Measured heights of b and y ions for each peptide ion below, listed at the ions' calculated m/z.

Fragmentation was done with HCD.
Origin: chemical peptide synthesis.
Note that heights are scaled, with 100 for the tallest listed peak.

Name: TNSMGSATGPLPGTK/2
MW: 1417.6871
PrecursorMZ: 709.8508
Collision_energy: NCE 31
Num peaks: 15
147.1128 8 y1
216.0979 100 b2
248.1605 5 y2
303.1299 68 b3
402.2347 32 y4
434.1704 5 b4
649.2610 3 b7
669.3930 6 y7
770.4407 13 y8
841.4778 10 y9
928.5098 6 y10
985.5313 22 y11
1114.5198 3 b12
1116.5718 11 y12
1203.6038 10 y13

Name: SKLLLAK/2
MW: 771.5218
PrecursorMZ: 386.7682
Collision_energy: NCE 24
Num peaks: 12
147.1128 14 y1
216.1343 28 b2
218.1499 17 y2
329.2183 9 b3
331.2340 14 y3
343.2522 13 y6 2+
442.3024 4 b4
444.3181 24 y4
555.3865 5 b5
557.4021 100 y5
626.4236 5 b6
685.4971 2 y6

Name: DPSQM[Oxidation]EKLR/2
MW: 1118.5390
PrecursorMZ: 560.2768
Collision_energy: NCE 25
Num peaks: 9
175.1190 2 y1
288.2030 1 y2
416.2980 2 y3
454.2369 7 y7 2+
502.7633 100 y8 2+
692.3760 2 y5
820.4346 1 y6
907.4666 2 y7
945.4346 1 b8

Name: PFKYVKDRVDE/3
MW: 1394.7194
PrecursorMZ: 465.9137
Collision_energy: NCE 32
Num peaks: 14
148.0604 10 y1
245.1284 15 b2
373.2234 10 b3
381.1931 15 y6 2+
430.7273 5 y7 2+
512.2589 25 y8 2+
518.2569 30 y4
536.2867 15 b4
576.3064 75 y9 2+
633.2839 80 y5
649.8406 80 y10 2+
761.3788 100 y6
860.4472 65 y7
1023.5106 95 y8

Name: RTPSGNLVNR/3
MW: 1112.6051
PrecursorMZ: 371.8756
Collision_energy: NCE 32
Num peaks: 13
145.0846 2 y2 2+
175.1190 100 y1
258.1561 42 b2
289.1619 75 y2
363.6983 5 b7 2+
388.2303 94 y3
442.2408 27 b4
499.2623 27 b5
501.3144 30 y4
613.3052 52 b6
615.3573 10 y5
672.3787 6 y6
726.3893 4 b7

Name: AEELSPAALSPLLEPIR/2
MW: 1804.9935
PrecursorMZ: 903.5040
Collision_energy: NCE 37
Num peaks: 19
175.1190 17 y1
201.0870 100 b2
330.1296 61 b3
385.2558 57 y3
443.2137 7 b4
514.2984 11 y4
530.2457 5 b5
627.3824 7 y5
638.8848 1 y12 2+
740.4665 3 y6
769.3727 2 b8
837.5193 50 y7
924.5513 48 y8
1037.6354 27 y9
1108.6725 22 y10
1179.7096 13 y11
1276.7623 100 y12
1363.7944 27 y13
1476.8784 3 y14

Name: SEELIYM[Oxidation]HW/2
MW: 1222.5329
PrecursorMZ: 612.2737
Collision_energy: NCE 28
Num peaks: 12
205.0972 33 y1
217.0819 98 b2
342.1561 51 y2
346.1245 92 b3
383.1731 5 y5 2+
459.2086 46 b4
489.1915 27 y3
572.2926 13 b5
652.2548 100 y4
765.3389 72 y5
878.4229 41 y6
1007.4655 42 y7

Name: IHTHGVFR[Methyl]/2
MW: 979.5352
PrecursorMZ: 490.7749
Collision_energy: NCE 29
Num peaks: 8
189.1346 35 y1
251.1503 74 b2
352.1979 16 b3
365.7034 16 y6 2+
434.2328 55 y7 2+
492.2929 25 y4
629.3518 50 y5
730.3995 100 y6

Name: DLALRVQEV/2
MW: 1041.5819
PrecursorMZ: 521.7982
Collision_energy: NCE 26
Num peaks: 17
118.0863 11 y1
229.1183 87 b2
247.1288 7 y2
300.1554 22 b3
375.1874 3 y3
398.7374 2 b7 2+
407.7427 4 y7 2+
413.2395 2 b4
463.2587 7 b8 2+
474.2558 2 y4
569.3406 12 b5
630.3569 20 y5
668.4090 10 b6
743.4410 41 y6
796.4676 37 b7
814.4781 100 y7
925.5101 20 b8

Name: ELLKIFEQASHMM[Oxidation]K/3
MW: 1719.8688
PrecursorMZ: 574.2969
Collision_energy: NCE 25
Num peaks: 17
147.1128 14 y1
243.1339 36 b2
325.1435 14 y5 2+
360.6620 7 y6 2+
424.6913 14 y7 2+
425.1887 14 y3
501.2870 7 b8 2+
562.2476 14 y4
562.7468 21 y9 2+
619.2888 36 y10 2+
649.2796 50 y5
683.3363 50 y11 2+
720.3168 36 y6
739.8784 100 y12 2+
787.8889 14 b13 2+
848.3753 7 y7
873.5081 14 b7

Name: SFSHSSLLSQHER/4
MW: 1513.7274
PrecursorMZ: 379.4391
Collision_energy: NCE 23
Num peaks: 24
175.1190 4 y1
221.1139 5 y3 2+
230.1030 1 b4 2+
235.1077 7 b2
285.1432 1 y4 2+
304.1616 7 y2
328.6592 13 y5 2+
385.2012 16 y6 2+
398.5389 22 y10 3+
427.5496 100 y11 3+
441.2205 18 y3
441.7432 7 y7 2+
459.1987 2 b4
476.5724 41 y12 3+
485.2592 8 y8 2+
528.7753 27 y9 2+
569.2791 6 y4
597.3047 5 y10 2+
633.2627 1 b6
640.8207 2 y11 2+
656.3110 19 y5
746.3468 2 b7
769.3951 5 y6
882.4792 1 y7

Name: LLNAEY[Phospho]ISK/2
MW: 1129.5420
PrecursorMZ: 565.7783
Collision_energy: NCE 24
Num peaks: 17
147.1128 2 y1
227.1754 36 b2
234.1448 3 y2
341.2183 11 b3
347.2289 2 y3
395.6728 1 y6 2+
412.2554 3 b4
452.6942 18 y7 2+
509.2363 12 y8 2+
590.2585 8 y4
719.3011 15 y5
784.3277 2 b6
790.3383 25 y6
897.4117 1 b7
904.3812 100 y7
984.4438 1 b8
1017.4653 8 y8

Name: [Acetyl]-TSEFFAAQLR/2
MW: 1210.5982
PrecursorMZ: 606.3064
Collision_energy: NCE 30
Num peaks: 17
175.1190 11 y1
231.0975 2 b2
288.2030 16 y2
353.2057 2 y6 2+
360.1401 56 b3
416.2616 20 y3
426.7400 7 y7 2+
487.2987 45 y4
507.2086 36 b4
534.7773 1 y9 2+
558.3358 77 y5
654.2770 12 b5
705.4042 100 y6
725.3141 6 b6
852.4727 58 y7
981.5153 7 y8
1068.5472 4 y9